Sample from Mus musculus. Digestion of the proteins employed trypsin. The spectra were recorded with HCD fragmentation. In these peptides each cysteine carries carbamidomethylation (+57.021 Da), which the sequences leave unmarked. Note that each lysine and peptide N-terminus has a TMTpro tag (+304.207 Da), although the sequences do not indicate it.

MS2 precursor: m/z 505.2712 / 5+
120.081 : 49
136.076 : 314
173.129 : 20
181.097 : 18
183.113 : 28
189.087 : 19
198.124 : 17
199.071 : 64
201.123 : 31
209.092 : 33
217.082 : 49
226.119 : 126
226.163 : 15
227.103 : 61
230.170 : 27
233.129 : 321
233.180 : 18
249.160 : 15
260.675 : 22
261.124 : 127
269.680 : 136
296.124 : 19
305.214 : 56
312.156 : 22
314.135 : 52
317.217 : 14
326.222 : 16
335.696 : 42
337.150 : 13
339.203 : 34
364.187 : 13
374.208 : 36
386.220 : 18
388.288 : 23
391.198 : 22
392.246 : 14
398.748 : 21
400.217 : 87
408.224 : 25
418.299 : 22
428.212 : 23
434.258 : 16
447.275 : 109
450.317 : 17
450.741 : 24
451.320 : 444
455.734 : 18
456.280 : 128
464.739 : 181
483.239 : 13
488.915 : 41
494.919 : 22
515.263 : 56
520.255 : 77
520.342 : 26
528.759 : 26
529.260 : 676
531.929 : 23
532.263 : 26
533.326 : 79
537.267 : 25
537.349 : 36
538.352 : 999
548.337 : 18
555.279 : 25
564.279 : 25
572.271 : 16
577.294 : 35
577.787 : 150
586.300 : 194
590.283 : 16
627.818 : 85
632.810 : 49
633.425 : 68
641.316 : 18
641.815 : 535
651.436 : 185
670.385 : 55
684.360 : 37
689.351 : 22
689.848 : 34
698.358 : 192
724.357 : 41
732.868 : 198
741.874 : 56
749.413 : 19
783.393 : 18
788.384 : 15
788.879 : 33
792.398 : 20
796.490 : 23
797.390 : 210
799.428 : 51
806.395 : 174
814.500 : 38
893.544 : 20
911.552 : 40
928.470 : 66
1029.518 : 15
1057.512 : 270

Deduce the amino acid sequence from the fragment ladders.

Since the precursor at m/z 505.2712 has charge 5+, its neutral mass is 2521.320 Da.

Here is the y series, read from the C-terminus and starting from water plus a proton (19.018):
y1 451.320: +432.302 = K(+304.21)
y2 538.352: +87.032 = S
y3 651.436: +113.084 = L/I
y4 814.500: +163.064 = Y
y5 911.552: +97.052 = P
Going from the last y ion to the whole peptide (MH+): 1610.77 = unidentified residues

The b ions, taken from the N-terminus, build up from a proton (1.007):
b1 418.299: +417.292 = L/I with the terminal +304.21
b2 533.326: +115.027 = D
b3 670.385: +137.059 = H
b4 799.428: +129.043 = E
b5 928.470: +129.042 = E
b6 1057.512: +129.042 = E

b 1057.512 plus y 911.552 differs from the neutral mass plus two protons by 554.27 = unidentified residues

From these steps alone: LDHEEE{554.27}PYLSK. Any L could be I.

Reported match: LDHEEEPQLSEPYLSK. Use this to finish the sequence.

PQLSE weighs 554.270, for the gap of 554.27.
Its calculated mass is 2521.320 Da, and the precursor gives 2521.320.

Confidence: 99%
Peaks accounted for: 136.08 -> Imm-Y | 173.13 -> internal LS-CO | 183.11 -> internal LS-H2O | 189.09 -> internal SE-CO | 198.12 -> internal PQ-CO | 199.07 -> internal SE-H2O | 201.12 -> internal LS | 209.09 -> internal EP-H2O | 217.08 -> internal SE | 226.12 -> internal PQ | 226.16 -> y1²⁺ | 227.10 -> internal EP | 233.13 -> internal PY-CO | 260.68 -> y2-H2O²⁺ | 261.12 -> internal PY | 269.68 -> y2²⁺ | 296.12 -> internal SEP-H2O | 305.21 -> intact tag | 314.14 -> internal SEP | 317.22 -> y3-H2O²⁺ | 326.22 -> y3²⁺ | 335.70 -> b3²⁺ | 339.20 -> internal PQL | 364.19 -> internal YLS | 374.21 -> internal PYL | 398.75 -> y4-H2O²⁺ | 400.22 -> b4²⁺ | 418.30 -> b1 | 447.28 -> y5-H2O²⁺ | 451.32 -> y1 | 455.73 -> b5-H2O²⁺ | 456.28 -> y5²⁺ | 464.74 -> b5²⁺ | 520.26 -> b6-H2O²⁺ | 520.34 -> y2-H2O | 529.26 -> b6²⁺ | 533.33 -> b2 | 538.35 -> y2 | 555.28 -> internal PQLSE | 577.79 -> b7²⁺ | 632.81 -> b8-H2O²⁺ | 633.43 -> y3-H2O | 641.82 -> b8²⁺ | 651.44 -> y3 | 670.39 -> b3 | 689.35 -> b9-H2O²⁺ | 689.85 -> b9-NH3²⁺ | 698.36 -> b9²⁺ | 732.87 -> b10-H2O²⁺ | 741.87 -> b10²⁺ | 796.49 -> y4-H2O | 797.39 -> b11-H2O²⁺ | 799.43 -> b4 | 806.40 -> b11²⁺ | 814.50 -> y4 | 893.54 -> y5-H2O | 911.55 -> y5 | 928.47 -> b5 | 1029.52 -> a6 | 1057.51 -> b6